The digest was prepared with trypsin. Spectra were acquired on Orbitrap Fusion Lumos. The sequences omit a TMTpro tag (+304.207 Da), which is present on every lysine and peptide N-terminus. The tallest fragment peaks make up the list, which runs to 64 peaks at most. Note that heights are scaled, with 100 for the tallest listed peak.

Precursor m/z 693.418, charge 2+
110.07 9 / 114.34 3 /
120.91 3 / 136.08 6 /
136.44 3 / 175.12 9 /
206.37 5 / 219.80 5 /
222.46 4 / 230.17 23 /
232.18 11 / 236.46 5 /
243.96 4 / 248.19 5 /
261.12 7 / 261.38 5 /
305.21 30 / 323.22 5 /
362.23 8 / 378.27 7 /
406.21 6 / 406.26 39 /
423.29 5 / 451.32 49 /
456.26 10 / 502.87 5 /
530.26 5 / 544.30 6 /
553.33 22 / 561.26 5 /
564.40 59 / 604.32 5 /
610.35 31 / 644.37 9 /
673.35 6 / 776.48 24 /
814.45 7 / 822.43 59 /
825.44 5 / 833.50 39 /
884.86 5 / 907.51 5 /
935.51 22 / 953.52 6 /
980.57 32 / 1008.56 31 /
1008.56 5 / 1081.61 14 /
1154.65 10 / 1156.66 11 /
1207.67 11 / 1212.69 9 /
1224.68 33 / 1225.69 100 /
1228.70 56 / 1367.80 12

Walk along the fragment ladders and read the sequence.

The precursor ion at m/z 693.418 carries charge 2+, so its neutral mass is 1384.821 Da.

Starting from water plus a proton (19.018), the y series reads from the C-terminus:
y1 451.32: +432.30 = K(+304.21)
y2 564.40: +113.08 = L/I
y4 776.48: +212.08 = possibly D + P (order not shown)
y5 833.50: +57.02 = G
y6 980.57: +147.07 = F
What is left from the last y ion to MH+: 405.26 = T with the terminal +304.21

b series, N-terminal end first, starting from the mass of a proton (1.007):
b1 406.26: +405.25 = T with the terminal +304.21
b2 553.33: +147.07 = F
b3 610.35: +57.02 = G
b5 822.43: +212.08 = possibly D + P (order not shown)
b6 935.51: +113.08 = L/I
Remaining mass between the last b ion and MH+ - H2O: 432.31 = K(+304.21)

What the steps support is TFG{212.08}LK; they leave the rest open. Any L could be I.

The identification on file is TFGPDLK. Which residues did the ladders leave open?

212.08 Da is PD, whose residues add up to 212.080.
The whole peptide comes to 1384.821 Da, against 1384.821 measured.

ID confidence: very likely
Ion assignments: whole tag = 305.21, a1 = 378.27, b1 = 406.26, y1 = 451.32, b2 = 553.33, y2 = 564.40, b3 = 610.35, y4 = 776.48, b5 = 822.43, y5 = 833.50, a6 = 907.51, b6 = 935.51, y6 = 980.57